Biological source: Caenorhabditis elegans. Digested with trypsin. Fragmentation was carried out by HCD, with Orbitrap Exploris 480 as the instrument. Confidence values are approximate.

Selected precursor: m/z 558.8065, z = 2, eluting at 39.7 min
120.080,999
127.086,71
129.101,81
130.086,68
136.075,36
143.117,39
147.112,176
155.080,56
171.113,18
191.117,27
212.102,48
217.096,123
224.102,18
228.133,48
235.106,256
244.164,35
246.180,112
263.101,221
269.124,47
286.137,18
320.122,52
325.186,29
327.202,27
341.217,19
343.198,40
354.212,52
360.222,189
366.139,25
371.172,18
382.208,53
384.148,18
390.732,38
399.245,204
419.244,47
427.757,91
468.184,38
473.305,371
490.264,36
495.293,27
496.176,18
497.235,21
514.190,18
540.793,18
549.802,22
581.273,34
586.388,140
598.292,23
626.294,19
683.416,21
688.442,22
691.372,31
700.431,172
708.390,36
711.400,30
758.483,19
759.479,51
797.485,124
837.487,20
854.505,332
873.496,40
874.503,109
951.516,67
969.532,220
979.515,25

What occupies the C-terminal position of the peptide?
Lysine, symbol K.

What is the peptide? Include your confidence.
FDGPNIINVK [99%]

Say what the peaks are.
{"120.080": "immonium F", "127.086": "internal GP-CO", "129.101": "y1-H2O", "130.086": "y1-NH3", "147.112": "y1", "155.080": "internal GP", "212.102": "internal PN", "228.133": "internal NI", "235.106": "a2", "246.180": "y2", "263.101": "b2", "269.124": "internal GPN", "320.122": "b3", "325.186": "internal PNI", "327.202": "internal INV", "341.217": "internal NII", "343.198": "y3-NH3", "360.222": "y3", "382.208": "internal GPNI", "384.148": "internal DGPN", "390.732": "y7-NH3^2+", "399.245": "y7^2+", "419.244": "y8-NH3^2+", "427.757": "y8^2+", "473.305": "y4", "514.190": "b5-NH3", "549.802": "precursor-H2O^2+", "586.388": "y5", "626.294": "b6-H2O", "700.431": "y6", "797.485": "y7", "854.505": "y8", "951.516": "y9-H2O", "969.532": "y9"}